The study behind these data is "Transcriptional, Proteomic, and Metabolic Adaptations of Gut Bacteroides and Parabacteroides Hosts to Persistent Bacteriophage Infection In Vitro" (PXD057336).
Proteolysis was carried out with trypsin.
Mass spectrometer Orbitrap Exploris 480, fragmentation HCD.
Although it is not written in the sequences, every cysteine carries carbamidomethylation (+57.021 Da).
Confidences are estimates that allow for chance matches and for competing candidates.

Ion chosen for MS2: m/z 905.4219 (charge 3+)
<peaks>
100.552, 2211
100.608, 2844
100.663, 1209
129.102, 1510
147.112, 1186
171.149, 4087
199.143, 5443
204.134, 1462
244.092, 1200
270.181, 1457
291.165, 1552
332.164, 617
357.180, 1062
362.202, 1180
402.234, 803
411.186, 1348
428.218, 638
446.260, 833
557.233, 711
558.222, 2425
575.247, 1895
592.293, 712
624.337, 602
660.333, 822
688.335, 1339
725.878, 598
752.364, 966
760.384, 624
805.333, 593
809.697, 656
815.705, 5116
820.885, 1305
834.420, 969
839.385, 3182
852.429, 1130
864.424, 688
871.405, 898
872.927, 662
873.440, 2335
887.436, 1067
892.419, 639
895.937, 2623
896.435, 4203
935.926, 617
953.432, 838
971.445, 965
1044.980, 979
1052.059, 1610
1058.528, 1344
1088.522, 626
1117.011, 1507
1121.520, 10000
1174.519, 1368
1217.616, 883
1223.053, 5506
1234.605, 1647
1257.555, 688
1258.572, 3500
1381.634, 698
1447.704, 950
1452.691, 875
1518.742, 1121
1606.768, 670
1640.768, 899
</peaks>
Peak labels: y1 = 147.112 | y4 = 446.260 | y8 = 892.419 | y11 = 1257.555 | y15 = 1640.768 | y15^2 = 820.885 | y16^2 = 871.405 | y17^2 = 935.926 | y18^2 = 971.445 | y19^2 = 1044.980 | y21^2 = 1117.011 | y22^2 = 1174.519 | y23^2 = 1223.053 | y23^3 = 815.705 | y24^2 = 1258.572 | y24^3 = 839.385 | b2 = 199.143 | b3 = 270.181 | y1-H2O = 129.102 | a2 = 171.149 | int. PDGSFA = 575.247
Plausible peptides:
1. VVAPDGSFAETPASKDSYETTDLGEK - very strong
Modifications: none
Chemical formula: C117H180N28O46
Further peaks fit a co-eluting peptide: AASEFEALRLETEASGK (2+, m/z 904.96): y2 = 204.134 | y3 = 291.165 | y4 = 362.202 | y6 = 592.293 | y8 = 834.420 | b11 = 1217.616 | b13 = 1447.704 | b14 = 1518.742